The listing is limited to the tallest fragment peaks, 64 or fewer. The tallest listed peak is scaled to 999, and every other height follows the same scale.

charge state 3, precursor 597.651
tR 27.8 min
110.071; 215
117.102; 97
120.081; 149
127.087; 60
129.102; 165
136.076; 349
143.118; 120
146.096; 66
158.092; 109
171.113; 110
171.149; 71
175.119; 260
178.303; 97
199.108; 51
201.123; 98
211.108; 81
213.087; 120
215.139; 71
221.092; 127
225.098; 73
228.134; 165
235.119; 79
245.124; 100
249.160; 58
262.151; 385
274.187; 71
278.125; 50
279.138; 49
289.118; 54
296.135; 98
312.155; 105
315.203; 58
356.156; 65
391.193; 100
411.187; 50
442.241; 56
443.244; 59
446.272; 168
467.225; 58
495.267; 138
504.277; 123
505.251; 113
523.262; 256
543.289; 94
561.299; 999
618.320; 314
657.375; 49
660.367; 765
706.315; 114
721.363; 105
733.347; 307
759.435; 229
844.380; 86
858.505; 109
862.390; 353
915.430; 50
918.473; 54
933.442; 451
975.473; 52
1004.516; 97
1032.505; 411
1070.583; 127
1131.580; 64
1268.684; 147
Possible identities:
1) VQASHPTPDVVVGLESR (confidence 0.99)
PTMs: none
Elemental formula: C77H127N23O26
Share of listed intensity explained: 67%
Bond coverage: 11 of 16
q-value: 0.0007
Precursor neutral mass: 1789.931 Da
Stretches of unproven order: V1-Q2, A3-H5, P6-T7, P8-D9
What each peak is: 561.299 (y5); 660.367 (y6); 933.442 (b9); 1032.505 (b10); 262.151 (y2); 175.119 (y1); 523.262 (b5); 759.435 (y7); 110.071 (imm H); 228.134 (b2); 1268.684 (y12); 495.267 (a5); 1070.583 (y10); 504.277 (y4); 213.087 (int(PD)); 143.118 (int(GL-CO)); 505.251 (b5-H2O); 171.113 (int(GL)); 158.092 (y1-NH3); 858.505 (y8); 721.363 (b7); 312.155 (int(PDV)); 391.193 (y3); 245.124 (y2-NH3); 296.135 (int(ASH)); 1004.516 (a10); 543.289 (y5-H2O); 211.108 (b2-NH3); 235.119 (int(HP)); 225.098 (int(SH)); 1131.580 (b11); 467.225 (b9 2+); 199.108 (int(PT)); 278.125 (int(ASH-H2O)); 411.187 (int(PTPD)); 915.430 (b9-H2O)

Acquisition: The sample comes from Scylla paramamosain. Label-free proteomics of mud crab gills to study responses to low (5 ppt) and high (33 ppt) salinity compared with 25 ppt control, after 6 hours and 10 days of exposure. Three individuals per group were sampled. The proteins underwent trypsin digestion. The mass spectrometer used was Orbitrap Fusion Lumos, with HCD as the fragmentation method.